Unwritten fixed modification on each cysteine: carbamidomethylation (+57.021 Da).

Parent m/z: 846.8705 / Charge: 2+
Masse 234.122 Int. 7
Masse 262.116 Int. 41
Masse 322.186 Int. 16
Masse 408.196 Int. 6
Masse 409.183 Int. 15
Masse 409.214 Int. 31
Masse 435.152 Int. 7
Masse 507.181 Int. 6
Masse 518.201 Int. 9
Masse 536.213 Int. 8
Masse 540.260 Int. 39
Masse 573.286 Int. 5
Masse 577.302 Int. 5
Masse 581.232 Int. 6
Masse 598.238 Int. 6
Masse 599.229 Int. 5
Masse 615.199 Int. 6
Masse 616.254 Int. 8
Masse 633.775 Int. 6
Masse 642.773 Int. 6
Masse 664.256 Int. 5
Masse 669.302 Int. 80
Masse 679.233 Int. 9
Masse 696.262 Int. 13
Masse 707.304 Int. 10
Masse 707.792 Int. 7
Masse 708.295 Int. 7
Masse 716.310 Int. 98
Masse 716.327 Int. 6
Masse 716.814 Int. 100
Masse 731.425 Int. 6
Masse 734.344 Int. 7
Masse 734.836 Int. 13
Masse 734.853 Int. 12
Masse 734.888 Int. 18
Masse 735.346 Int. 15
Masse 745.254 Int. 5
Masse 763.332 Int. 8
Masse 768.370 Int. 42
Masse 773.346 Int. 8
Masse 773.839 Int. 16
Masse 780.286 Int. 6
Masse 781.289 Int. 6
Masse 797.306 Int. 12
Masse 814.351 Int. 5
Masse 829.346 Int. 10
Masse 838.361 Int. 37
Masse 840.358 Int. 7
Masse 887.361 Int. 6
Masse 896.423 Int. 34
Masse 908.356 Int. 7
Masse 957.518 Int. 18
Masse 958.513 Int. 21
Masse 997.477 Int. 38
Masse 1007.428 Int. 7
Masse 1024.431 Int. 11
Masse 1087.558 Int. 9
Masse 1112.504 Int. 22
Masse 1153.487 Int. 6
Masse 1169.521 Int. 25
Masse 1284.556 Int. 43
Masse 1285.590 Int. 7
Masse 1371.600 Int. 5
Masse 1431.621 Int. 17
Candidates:
1. FNFN[+0.9840]GDTQVEMSFR, secure
Mods: deamidation on N4
Chemical formula: C74H105N19O25S
Cleavages seen: 12 of 13
Protein match: Sorbin and SH3 domain-containing protein 1 (SORBS1, Q9BX66)
Protein positions: 876-889
Organism: Homo sapiens
Neutral mass: 1691.726 Da
Labelled peaks:
322.186 y2
409.214 y3
540.260 y4
669.302 y5
768.370 y6
896.423 y7
997.477 y8
1112.504 y9
1169.521 y10
1284.556 y11
642.773 y11^2
1431.621 y12
716.310 y12^2
773.346 y13^2
262.116 b2
409.183 b3
581.232 b5
696.262 b6
797.306 b7
1024.431 b9
1153.487 b10
633.775 y11-H2O^2
707.304 y12-H2O^2
707.792 y12-NH3^2
507.181 b4-NH3
679.233 b6-NH3
780.286 b7-NH3
908.356 b8-NH3
234.122 a2
838.361 precursor-NH3^2
435.152 int. FN[+0.9840]GD
708.295 y12-NH3^2+i
716.814 y12^2+i

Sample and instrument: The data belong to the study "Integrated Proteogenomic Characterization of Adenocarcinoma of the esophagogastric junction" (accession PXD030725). Source organism: Homo sapiens. Sample conditions: material: esophagogastric junction tissue. Protein digestion was performed with trypsin. Measurements were performed with autoflex as the instrument.